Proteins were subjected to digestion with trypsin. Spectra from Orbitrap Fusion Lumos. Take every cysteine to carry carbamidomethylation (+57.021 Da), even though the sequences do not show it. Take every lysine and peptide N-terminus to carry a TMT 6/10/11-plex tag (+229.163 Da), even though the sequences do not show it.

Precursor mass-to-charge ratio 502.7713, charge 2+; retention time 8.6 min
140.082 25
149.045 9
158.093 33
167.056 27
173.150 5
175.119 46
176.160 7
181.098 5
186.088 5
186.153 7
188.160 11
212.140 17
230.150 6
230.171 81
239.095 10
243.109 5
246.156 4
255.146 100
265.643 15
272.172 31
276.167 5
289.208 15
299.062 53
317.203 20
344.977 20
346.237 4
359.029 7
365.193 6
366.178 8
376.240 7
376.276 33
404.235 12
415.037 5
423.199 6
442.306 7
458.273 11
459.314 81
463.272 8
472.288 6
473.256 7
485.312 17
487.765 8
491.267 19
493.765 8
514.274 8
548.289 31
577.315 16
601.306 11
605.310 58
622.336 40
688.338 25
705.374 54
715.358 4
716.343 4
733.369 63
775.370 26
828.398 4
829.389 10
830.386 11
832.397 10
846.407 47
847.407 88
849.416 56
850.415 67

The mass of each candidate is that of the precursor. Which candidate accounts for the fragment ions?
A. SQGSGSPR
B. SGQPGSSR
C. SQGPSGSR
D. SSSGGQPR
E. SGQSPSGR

Best fit: D
Matches (b and y ions) = 5 for A, 3 for B, 3 for C, 11 for D and 3 for E.

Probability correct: 0.99
Marked peaks: 158.093 = y_1-NH3, 175.119 = y_1, 230.171 = intact tag, 243.109 = GGQ internal, 255.146 = y_2-NH3, 272.172 = y_2, 289.208 = a_1, 317.203 = b_1, 376.240 = a_2, 404.235 = b_2, 463.272 = a_3, 473.256 = b_3-H2O, 491.267 = b_3, 493.765 = prec-H2O²⁺, 514.274 = y_5, 548.289 = b_4, 577.315 = a_5, 601.306 = y_6, 605.310 = b_5, 688.338 = y_7, 705.374 = a_6, 715.358 = b_6-H2O, 716.343 = b_6-NH3, 733.369 = b_6